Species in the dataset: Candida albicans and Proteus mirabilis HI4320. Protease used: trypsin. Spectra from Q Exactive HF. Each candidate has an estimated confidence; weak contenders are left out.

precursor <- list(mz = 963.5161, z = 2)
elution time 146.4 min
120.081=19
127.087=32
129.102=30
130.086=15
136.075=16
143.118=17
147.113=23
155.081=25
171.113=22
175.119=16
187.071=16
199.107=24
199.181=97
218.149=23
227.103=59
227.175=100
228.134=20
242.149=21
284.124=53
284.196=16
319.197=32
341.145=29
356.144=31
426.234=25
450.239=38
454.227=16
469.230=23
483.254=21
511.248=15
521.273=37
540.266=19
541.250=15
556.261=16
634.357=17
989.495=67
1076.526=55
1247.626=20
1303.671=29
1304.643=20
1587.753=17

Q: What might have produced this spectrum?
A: LLIGPEGGLSPEEIAMTAK
Certainty: almost certain

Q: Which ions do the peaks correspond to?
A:
mz,ion
227.175,b2
199.181,a2
989.495,y9
227.103,int PE
1076.526,y10
284.124,int GPE
450.239,y4
521.273,y5
127.087,int GP-CO
319.197,y3
356.144,int PEE
129.102,y1-H2O
341.145,int GPEG
155.081,int GP
199.107,int PE-CO
218.149,y2
469.230,int PEEI
147.113,y1
171.113,int IG
228.134,int GGL
540.266,int PEEIA
634.357,y6
143.118,int IG-CO
454.227,int PEGGL
284.196,int LIG
187.071,int EG
130.086,y1-NH3

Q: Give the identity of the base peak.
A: Peak m/z 227.175 -> b2: the first 2 residues (LL), charge 1+.

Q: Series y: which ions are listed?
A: y1, y2, y3, y4, y5, y6, y9 and y10.

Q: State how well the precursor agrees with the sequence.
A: We calculate m/z 963.5163, so the error is -0.2 ppm.

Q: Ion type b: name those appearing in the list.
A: b2.